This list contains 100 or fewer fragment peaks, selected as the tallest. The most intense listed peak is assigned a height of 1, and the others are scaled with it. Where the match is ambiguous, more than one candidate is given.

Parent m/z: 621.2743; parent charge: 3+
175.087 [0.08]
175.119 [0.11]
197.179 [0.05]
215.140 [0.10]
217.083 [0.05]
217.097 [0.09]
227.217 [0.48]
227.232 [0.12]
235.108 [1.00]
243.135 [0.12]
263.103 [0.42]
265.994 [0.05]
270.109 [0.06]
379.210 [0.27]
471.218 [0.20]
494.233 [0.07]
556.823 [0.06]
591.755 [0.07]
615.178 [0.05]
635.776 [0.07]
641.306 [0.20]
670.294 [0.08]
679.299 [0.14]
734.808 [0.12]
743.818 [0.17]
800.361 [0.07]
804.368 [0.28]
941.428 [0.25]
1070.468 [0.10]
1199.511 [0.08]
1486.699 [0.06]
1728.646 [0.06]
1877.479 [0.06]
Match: DFLESAEEHYFDGFR
Match probability: 0.99
Modified residues: none
Elemental formula: C85H112N20O28
Monoisotopic mass: 1860.7955 Da
Intensity explained: 77%
Source protein: Globoside alpha-1,3-N-acetylgalactosaminyltransferase 1, like 1 (gbgt1l1, Q7ZTV7)
Position in protein: 94-108
Taxon: Danio rerio
Annotated peaks: 175.119 (y1), 215.140 (int. LE-CO), 217.083 (int. ES), 235.108 (a2), 243.135 (int. LE), 263.103 (b2), 379.210 (y3), 471.218 (y7(2+)), 494.233 (y4), 591.755 (y9-NH3(2+)), 635.776 (y10(2+)), 641.306 (y5), 670.294 (y11-H2O(2+)), 679.299 (y11(2+)), 734.808 (y12-H2O(2+)), 743.818 (y12(2+)), 800.361 (y13(2+)), 804.368 (y6), 941.428 (y7), 1070.468 (y8), 1199.511 (y9)

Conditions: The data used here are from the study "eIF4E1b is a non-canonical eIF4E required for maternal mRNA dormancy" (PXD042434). The sample originates from Danio rerio. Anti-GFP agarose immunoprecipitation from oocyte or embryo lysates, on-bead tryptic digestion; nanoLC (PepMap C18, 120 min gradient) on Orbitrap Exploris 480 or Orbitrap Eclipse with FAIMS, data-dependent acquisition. The digest was prepared with trypsin. Fragmented by HCD.